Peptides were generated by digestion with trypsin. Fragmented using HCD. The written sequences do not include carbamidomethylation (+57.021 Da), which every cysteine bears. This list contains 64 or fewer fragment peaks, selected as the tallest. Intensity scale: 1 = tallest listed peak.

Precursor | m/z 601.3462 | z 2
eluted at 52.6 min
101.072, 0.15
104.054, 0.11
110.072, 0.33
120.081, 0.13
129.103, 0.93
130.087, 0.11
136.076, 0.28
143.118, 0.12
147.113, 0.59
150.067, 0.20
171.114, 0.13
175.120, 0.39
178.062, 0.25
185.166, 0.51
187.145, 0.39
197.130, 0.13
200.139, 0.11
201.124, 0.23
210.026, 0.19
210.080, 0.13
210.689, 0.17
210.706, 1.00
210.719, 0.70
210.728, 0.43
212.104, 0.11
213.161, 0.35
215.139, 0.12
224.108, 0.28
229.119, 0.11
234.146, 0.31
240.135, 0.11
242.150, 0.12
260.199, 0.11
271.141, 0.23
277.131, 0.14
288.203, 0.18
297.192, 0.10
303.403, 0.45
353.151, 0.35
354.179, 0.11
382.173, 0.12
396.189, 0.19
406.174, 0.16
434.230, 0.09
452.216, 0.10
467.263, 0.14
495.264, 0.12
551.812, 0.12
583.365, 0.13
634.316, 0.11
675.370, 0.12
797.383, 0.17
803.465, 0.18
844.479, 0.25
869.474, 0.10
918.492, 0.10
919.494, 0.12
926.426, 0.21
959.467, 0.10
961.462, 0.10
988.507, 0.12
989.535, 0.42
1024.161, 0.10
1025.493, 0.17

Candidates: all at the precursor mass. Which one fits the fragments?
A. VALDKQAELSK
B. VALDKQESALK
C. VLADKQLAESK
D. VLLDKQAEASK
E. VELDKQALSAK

C - VLADKQLAESK. Totals of matched b and y ions: 7 for A, 7 for B, 10 for C, 7 for D and 3 for E.

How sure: secure
Explained peaks: 129.103 = y1-H2O, 147.113 = y1, 185.166 = a2, 989.535 = y9, 213.161 = b2, 234.146 = y2, 803.465 = y7, 101.072 = Q immonium, 675.370 = y6, 495.264 = y9++, 551.812 = y10++, 130.087 = y1-NH3, 918.492 = y8, 434.230 = y4